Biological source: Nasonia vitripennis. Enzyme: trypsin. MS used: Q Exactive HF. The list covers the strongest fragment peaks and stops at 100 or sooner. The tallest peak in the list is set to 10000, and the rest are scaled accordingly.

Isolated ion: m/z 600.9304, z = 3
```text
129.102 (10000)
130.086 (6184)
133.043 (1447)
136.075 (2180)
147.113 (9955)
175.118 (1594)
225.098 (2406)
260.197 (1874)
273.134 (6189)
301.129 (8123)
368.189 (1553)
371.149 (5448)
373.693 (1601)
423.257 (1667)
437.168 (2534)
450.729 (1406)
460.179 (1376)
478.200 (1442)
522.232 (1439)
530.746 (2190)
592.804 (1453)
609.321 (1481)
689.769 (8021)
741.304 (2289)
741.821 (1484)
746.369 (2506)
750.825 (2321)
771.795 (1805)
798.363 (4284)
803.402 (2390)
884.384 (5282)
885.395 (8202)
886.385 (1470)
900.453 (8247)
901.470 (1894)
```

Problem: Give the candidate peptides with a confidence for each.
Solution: HYSHTDC[Carbamidomethyl]PGHADYIK - secure, 99%

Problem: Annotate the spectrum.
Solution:
y1-H2O	129.102
y1-NH3	130.086
imm(C(cam))	133.043
imm(Y)	136.075
y1	147.113
internal SH	225.098
y2	260.197
a2	273.134
b2	301.129
b6 2+	371.149
y6 2+	373.693
y3	423.257
y8 2+	450.729
internal PGHAD	478.200
y9-NH3 2+	522.232
y9 2+	530.746
y5	609.321
b12 2+	689.769
y13-H2O 2+	741.821
y6	746.369
y13 2+	750.825
y7	803.402
y8	900.453

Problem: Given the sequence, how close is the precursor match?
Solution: We calculate m/z 600.9301, so the error is +0.4 ppm.